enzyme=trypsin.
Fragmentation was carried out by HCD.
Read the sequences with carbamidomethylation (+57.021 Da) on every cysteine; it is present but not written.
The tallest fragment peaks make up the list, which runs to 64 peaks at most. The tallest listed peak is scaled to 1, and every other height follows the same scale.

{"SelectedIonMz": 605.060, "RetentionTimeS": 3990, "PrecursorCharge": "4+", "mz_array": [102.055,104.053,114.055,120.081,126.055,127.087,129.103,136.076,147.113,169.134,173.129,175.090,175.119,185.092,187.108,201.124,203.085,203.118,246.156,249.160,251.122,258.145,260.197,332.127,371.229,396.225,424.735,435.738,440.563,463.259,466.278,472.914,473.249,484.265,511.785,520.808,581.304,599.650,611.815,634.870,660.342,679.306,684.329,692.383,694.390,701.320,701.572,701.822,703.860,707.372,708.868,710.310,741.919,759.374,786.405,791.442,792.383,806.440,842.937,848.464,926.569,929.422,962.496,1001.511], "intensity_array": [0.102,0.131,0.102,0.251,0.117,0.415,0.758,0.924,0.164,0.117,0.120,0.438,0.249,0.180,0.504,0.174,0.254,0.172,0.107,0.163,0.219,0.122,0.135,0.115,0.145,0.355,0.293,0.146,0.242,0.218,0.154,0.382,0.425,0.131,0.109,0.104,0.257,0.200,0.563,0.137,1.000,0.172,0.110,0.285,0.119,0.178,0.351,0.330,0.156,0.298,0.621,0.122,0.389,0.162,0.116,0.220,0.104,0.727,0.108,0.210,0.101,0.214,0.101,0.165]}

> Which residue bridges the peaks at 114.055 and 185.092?
The residue mass of alanine (A) is 71.037, which matches the gap of 71.037.

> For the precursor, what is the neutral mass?
By the relation M = (m/z − 1.00728) × 4, M is 2416.211 Da.

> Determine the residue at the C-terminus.
R = arginine.

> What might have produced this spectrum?
(+42.01)-AASKVKQDMPPPGGYGPIDYKR, 99%

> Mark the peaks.
175.119 (y1 +R), 466.278 (y3 +YK), 581.304 (y4 +D), 694.390 (y5 +I), 791.442 (y6 +P), 396.225 (y6²⁺), 848.464 (y7 +G), 424.735 (y7²⁺), 611.815 (y11²⁺), 660.342 (y12²⁺ +P), 440.563 (y12³⁺), 708.868 (y13²⁺ +P), 472.914 (y13³⁺), 114.055 (b1 +(+42.01)-A), 185.092 (b2 +A), 435.738 (b8²⁺), 1001.511 (b9 +M), 703.860 (b14²⁺), 104.053 (M immonium), 136.076 (Y immonium), 473.249 (y13³⁺ 13C)